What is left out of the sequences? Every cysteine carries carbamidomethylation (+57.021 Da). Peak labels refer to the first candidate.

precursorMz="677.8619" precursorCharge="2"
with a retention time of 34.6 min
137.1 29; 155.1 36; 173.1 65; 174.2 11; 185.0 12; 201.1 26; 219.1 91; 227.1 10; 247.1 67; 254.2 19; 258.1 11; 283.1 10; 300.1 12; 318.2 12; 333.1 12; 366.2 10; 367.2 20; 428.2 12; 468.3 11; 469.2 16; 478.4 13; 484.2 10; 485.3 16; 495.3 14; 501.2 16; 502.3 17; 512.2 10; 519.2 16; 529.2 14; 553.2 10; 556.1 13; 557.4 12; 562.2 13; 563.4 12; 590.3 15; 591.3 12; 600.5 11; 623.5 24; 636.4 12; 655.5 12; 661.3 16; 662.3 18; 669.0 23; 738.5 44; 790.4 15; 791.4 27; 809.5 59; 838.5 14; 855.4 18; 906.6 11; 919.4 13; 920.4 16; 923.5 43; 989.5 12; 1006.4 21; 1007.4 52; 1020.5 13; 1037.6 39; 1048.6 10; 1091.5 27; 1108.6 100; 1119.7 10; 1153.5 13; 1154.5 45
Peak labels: 155.1: y1, 254.2: y2, 367.2: y3, 495.3: y4, 623.5: y5, 738.5: y6, 809.5: y7, 923.5: y8, 1037.6: y9, 1108.6: y10, 247.1: b2, 318.2: b3, 137.1: y1-H2O, 478.4: y4-NH3, 791.4: y7-H2O, 1020.5: y9-NH3, 1091.5: y10-NH3, 529.2: b5-NH3, 219.1: a2, 669.0: prec-H2O++
Putative peptide: VFANNADQQLVK[Label:13C(6)15N(2)]
How sure: 99%
Modified residues: a heavy SILAC label on K12
Molecular formula: C53[13C]6H95N15[15N]2O19
Error: -2.9 ppm
Bonds covered: 10 of 11
Residues the ladder does not order: V1-F2

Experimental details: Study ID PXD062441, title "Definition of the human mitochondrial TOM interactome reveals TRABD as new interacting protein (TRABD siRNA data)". Source species: Homo sapiens. The sample: strain: HEK293 Flp-In T-REx; material: whole cell lysate; medium: SILAC DMEM high glucose with 10% dialyzed FBS; time: 72 h after siRNA transfection; silac mix: TRABD siRNA versus non-targeting siRNA. Enzyme used for proteolysis: trypsin. Precursors were fragmented using HCD; instrument: Orbitrap Ascend. Fragment masses are of low resolution, good to about 0.5 m/z.